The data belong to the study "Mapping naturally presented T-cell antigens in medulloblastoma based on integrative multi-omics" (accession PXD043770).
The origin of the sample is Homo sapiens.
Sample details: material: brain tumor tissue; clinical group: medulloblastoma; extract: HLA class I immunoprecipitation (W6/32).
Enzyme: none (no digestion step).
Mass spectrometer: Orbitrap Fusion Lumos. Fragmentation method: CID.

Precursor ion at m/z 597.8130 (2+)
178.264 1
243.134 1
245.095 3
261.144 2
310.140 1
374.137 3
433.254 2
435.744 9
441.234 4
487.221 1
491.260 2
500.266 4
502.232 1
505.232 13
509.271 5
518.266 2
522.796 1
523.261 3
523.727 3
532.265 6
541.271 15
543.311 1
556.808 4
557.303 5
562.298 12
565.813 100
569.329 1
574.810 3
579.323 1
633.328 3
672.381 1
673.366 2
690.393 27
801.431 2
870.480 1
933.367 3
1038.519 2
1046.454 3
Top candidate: RYLEKPM[+15.9949]EI, very strong
Mods: oxidation on M7
Share of listed intensity explained: 73%
Backbone bonds with an ion: 6 of 8
Stretches of unproven order: Y2-L3, P6-M7
Fragment annotation: 261.144 = y2, 505.232 = y4, 633.328 = y5, 1038.519 = y8, 433.254 = b3, 562.298 = b4, 690.393 = b5, 532.265 = b8^2, 243.134 = y2-H2O, 441.234 = y4-CH4SO, 487.221 = y4-H2O, 569.329 = y5-CH4SO, 672.381 = b5-H2O, 673.366 = b5-NH3, 870.480 = b7-CH4SO, 523.261 = b8-H2O^2, 565.813 = parent-CH4SO^2, 374.137 = int. PM[+15.9949]E, 502.232 = int. EKPM[+15.9949]